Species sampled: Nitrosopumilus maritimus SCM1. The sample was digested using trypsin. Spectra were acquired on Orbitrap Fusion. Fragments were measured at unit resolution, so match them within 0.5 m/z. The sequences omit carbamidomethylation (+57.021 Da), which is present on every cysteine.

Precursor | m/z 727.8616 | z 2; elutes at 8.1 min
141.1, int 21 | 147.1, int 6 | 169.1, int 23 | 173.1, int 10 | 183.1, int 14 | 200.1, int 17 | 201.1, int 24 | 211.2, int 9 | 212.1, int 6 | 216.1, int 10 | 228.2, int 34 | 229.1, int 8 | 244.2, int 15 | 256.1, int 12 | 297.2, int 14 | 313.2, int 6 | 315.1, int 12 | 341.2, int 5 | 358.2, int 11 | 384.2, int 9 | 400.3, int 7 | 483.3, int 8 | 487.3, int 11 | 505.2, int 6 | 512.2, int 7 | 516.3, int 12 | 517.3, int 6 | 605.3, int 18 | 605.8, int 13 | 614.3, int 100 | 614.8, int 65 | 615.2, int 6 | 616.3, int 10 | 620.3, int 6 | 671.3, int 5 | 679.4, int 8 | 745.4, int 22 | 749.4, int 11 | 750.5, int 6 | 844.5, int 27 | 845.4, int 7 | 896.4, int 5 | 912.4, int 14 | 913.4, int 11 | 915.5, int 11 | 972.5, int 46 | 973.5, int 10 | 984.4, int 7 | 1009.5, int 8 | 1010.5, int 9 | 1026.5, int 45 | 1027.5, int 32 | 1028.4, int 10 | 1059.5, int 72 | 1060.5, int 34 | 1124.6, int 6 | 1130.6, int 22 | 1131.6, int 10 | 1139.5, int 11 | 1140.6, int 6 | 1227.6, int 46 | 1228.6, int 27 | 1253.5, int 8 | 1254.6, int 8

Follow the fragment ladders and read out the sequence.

Since the precursor at m/z 727.8616 has charge 2+, its neutral mass is 1453.709 Da.

y series (read from the C-terminus; start 19.018, water plus a proton):
y1 147.1: +128.1 = K/Q
y2 244.2: +97.1 = P
y3 358.2: +114.0 = N
y4 487.3: +129.1 = E
y5 616.3: +129.0 = E
y6 745.4: +129.1 = E
y7 844.5: +99.1 = V
y8 915.5: +71.0 = A
y9 972.5: +57.0 = G
y10 1059.5: +87.0 = S
y11 1130.6: +71.1 = A
y12 1227.6: +97.0 = P
From the final y ion to the whole peptide (MH+): 227.1 = possibly A + R, or K/Q + V, or L/I + N (order not shown)

The b-ion series, read from the N-terminus, with a start of 1.007 (one proton):
b2 228.2: +227.2 = possibly A + R, or K/Q + V, or L/I + N (order not shown)
b(n) 483.3: +255.1 = possibly R + V (order not shown)

Reading, N- to C-terminus: (227.2 Da)PASGAVEEENP(K/Q) (unresolved stretches are given as masses).

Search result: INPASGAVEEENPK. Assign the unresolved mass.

227.2 Da is IN, whose residues add up to 227.127.
Whole peptide: calculated 1453.705 Da, measured 1453.709.

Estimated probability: 99%
Assignments: {"y1": 147.1, "a2": 200.1, "b2-NH3": 211.2, "b2": 228.2, "y2": 244.2, "a3": 297.2, "y3-NH3": 341.2, "y3": 358.2, "b5": 483.3, "y4": 487.3, "a6": 512.2, "y12-H2O^2+": 605.3, "y12^2+": 614.3, "y5": 616.3, "y13^2+": 671.3, "y6": 745.4, "y7": 844.5, "y7 isotope": 845.4, "y8": 915.5, "y9": 972.5, "y9 isotope": 973.5, "y10": 1059.5, "y10 isotope": 1060.5, "y11": 1130.6, "y11 isotope": 1131.6, "y12": 1227.6, "y12 isotope": 1228.6}